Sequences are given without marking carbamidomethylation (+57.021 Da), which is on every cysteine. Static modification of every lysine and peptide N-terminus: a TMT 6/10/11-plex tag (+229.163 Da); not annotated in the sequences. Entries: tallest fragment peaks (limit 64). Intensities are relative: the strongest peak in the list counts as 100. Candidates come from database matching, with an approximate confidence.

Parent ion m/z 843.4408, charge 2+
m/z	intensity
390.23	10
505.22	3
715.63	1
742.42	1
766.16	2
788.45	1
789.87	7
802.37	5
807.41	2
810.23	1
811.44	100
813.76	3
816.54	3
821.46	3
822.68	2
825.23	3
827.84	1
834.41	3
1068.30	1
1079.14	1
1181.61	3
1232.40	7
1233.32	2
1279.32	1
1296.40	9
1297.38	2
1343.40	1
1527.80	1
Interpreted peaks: 390.23 y4, 505.22 y5 +N[Deamidated], 1181.61 b8, 1296.40 b9 +N[Deamidated], 816.54 y8-17, 825.23 a5, 834.41 prec-18(2+), 1297.38 b9 13C
Call: LTVM[Oxidation]YSQIN[Deamidated]GASR
Confidence in the match: 75%
Runners-up: nothing close
Measured neutral mass: 1684.867 Da

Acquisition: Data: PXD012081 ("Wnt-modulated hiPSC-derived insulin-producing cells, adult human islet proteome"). Taxon: Homo sapiens. Proteolysis: trypsin. The instrument was Orbitrap Fusion, and the fragmentation method was CID. Low-resolution MS/MS; allow 0.5 m/z on fragment masses.